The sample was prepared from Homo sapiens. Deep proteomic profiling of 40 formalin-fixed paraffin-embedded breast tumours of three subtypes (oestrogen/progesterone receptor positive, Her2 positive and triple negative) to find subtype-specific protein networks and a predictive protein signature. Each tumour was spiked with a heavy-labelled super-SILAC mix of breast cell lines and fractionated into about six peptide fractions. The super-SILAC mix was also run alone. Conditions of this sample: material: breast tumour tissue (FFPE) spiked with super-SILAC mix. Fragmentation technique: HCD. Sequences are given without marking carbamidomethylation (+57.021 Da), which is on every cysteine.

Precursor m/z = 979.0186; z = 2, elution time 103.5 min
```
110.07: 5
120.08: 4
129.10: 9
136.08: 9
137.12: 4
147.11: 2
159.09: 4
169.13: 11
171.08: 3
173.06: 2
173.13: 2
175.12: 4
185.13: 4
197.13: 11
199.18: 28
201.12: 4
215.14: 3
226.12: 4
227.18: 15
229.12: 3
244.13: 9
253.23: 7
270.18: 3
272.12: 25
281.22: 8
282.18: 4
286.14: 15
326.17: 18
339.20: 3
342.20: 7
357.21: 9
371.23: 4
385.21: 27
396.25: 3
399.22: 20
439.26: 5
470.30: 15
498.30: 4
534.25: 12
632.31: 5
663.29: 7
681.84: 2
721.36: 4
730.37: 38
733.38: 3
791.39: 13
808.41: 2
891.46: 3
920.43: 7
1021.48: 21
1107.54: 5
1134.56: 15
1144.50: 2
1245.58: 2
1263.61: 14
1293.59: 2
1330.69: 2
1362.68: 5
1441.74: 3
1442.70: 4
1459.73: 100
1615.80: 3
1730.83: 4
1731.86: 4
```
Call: IIDGVPVEITEKETREE
Confidence in the match: 99%
Calculated mass: 1956.0052 Da
Intensity explained: 78%
Bonds covered: 12 of 16
From protein: Periostin (POSTN, Q15063)
Location: 736-752
Protein's organism: Homo sapiens
Order not shown by the fragments: T14-E17
Annotation:
y(12) 1459.73
y(12) 2+ 730.37
a(2) 199.18
internal IDGV 385.21
internal DGV 272.12
y(8) 1021.48
b(4) 399.22
internal PVE 326.17
y(9) 1134.56
internal IDG 286.14
a(5) 470.30
b(2) 227.18
y(10) 1263.61
y(6) 791.39
y(4) 534.25
internal VP-CO 169.13
internal VP 197.13
b(3) 342.20
y(5) 663.29
y(7) 920.43
y(10) 2+ 632.31
y(11) 1362.68
internal PVEI 439.26
y(12)-NH3 1442.70
internal ID-CO 201.12
b(5) 498.30
a(4) 371.23
y(12)-H2O 2+ 721.36
internal ID 229.12
internal IT 215.14
internal DG 173.06
y(11) 2+ 681.84
y(14) 2+ 808.41